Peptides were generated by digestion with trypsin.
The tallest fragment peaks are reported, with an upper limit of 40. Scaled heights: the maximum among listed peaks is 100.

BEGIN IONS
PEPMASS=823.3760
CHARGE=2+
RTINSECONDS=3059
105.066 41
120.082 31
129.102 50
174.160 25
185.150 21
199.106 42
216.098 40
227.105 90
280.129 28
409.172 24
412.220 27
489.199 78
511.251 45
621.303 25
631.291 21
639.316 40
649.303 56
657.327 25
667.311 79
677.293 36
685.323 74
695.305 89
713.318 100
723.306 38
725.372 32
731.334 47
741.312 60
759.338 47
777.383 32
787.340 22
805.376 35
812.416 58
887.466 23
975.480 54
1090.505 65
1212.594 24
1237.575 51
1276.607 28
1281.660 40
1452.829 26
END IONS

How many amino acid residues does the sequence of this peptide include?
Number of residues: 14.

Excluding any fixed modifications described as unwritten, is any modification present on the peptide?
Yes (cyclisation to pyroglutamate on the N-terminus).

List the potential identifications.
[Gln->pyro-Glu]-QAPEFDYSTLSNYK
Match probability: 99%

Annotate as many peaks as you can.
{"489.199": "int PEFD", "1090.505": "y(9)", "812.416": "y(7)", "975.480": "y(8)", "1237.575": "y(10)", "129.102": "y(1)-H2O", "759.338": "y(13)-NH3(2+)", "511.251": "y(4)", "120.082": "imm(F)", "280.129": "b(3)", "409.172": "b(4)"}

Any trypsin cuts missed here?
Zero.

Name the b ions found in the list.
b3 and b4.

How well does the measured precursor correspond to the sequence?
Error +4.1 ppm vs. calculated m/z 823.3727.